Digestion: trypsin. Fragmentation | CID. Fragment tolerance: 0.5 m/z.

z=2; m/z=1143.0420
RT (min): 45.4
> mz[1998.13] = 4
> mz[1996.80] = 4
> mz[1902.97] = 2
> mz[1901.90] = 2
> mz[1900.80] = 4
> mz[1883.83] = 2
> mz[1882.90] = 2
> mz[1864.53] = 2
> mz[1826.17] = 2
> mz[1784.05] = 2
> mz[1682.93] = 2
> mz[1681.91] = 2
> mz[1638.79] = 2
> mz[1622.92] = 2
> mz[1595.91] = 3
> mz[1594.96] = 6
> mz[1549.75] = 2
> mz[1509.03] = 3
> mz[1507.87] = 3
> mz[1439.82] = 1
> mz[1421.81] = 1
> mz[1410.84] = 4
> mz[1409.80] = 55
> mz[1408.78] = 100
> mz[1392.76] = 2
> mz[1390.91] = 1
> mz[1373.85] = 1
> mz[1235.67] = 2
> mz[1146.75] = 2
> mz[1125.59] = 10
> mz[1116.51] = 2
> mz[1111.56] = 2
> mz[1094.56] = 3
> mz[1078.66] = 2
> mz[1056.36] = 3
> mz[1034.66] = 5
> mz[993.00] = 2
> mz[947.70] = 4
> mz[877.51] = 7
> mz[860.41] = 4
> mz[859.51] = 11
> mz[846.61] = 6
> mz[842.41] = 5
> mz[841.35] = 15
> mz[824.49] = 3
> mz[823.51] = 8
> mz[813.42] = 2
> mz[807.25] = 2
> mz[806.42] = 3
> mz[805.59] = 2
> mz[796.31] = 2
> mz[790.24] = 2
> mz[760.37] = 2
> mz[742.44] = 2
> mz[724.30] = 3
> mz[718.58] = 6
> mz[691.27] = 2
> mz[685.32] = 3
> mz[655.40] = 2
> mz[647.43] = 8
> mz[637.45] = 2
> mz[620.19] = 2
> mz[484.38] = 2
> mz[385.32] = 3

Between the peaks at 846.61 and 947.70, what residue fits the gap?
Gap: 101.09 | Match: threonine (T) | Residue mass: 101.05

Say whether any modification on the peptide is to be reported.
Negative.

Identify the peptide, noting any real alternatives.
SSGGGGGGSSSVPYNSTGAAYVIPR
Posterior probability: 99%

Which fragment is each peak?
y4 at 484.38, y5 at 647.43, y6 at 718.58, b11-H2O at 760.37, y16²⁺ at 841.35, y8 at 846.61, b12-H2O at 859.51, b12-H2O iso1 at 860.41, b12 at 877.51, y9 at 947.70, y10 at 1034.66, y13 at 1408.78, y13 iso1 at 1409.80, y14 at 1507.87, y14 iso1 at 1509.03, b19-H2O at 1549.75, y15 at 1594.96, y15 iso1 at 1595.91, b20 at 1638.79, b22-H2O at 1882.90, b22 at 1900.80, b22 iso1 at 1901.90